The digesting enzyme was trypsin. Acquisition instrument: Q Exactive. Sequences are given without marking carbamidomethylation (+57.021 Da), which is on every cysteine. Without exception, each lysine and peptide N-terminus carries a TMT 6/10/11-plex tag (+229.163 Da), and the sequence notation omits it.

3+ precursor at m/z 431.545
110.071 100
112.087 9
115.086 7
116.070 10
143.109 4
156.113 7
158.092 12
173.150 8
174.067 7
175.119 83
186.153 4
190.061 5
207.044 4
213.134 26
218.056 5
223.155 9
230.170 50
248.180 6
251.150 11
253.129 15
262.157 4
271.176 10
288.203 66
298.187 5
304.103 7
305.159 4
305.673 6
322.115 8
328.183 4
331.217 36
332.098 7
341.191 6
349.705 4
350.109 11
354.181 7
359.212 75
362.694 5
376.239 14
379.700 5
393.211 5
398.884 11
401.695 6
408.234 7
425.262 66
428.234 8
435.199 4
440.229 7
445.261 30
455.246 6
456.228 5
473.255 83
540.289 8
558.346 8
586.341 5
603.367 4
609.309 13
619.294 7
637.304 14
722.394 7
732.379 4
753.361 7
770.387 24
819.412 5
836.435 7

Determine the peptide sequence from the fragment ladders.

Precursor m/z 431.545, charge 3+, neutral mass 1291.613 Da.

From the C-terminus, the y series, with water plus one proton (19.018) as its origin:
y1 175.119: +156.101 = R
y2 288.203: +113.084 = L/I
y3 425.262: +137.059 = H
y4 540.289: +115.027 = D
Last y -> MH+ (whole peptide): 752.33 = a gap of unknown composition

Beginning at a proton (1.007), read the b ions from the N-terminus:
b1 359.212: +358.205 = E with the terminal +229.16
b2 473.255: +114.043 = N
b3 586.341: +113.086 = L/I

Joining the ladders at b 586.341 and y 540.289: 167.00 = S(+79.97)

The sequence assigned to this spectrum is ENLS(ph)DHLR, and its computed mass is 1291.612 Da. Caveat: nothing in these steps tells L from I.

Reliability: confident, 99%
Marked peaks: Imm-H = 110.071; Imm-R-NH3 = 112.087; y(1)-NH3 = 158.092; y(1) = 175.119; y(3) 2+ = 213.134; internal-HL-CO = 223.155; cleaved tag = 230.170; internal-HL = 251.150; y(2)-NH3 = 271.176; y(2) = 288.203; y(5)-H3PO4 2+ = 305.159; a(1) = 331.217; b(1) = 359.212; precursor-H3PO4 3+ = 398.884; y(3)-NH3 = 408.234; y(3) = 425.262; a(2) = 445.261; b(2)-H2O = 455.246; b(2)-NH3 = 456.228; b(2) = 473.255; y(4) = 540.289; a(3) = 558.346; b(3) = 586.341; y(5)-H3PO4 = 609.309; y(6)-H3PO4 = 722.394; b(5)-H3PO4 = 770.387; y(7)-H3PO4 = 836.435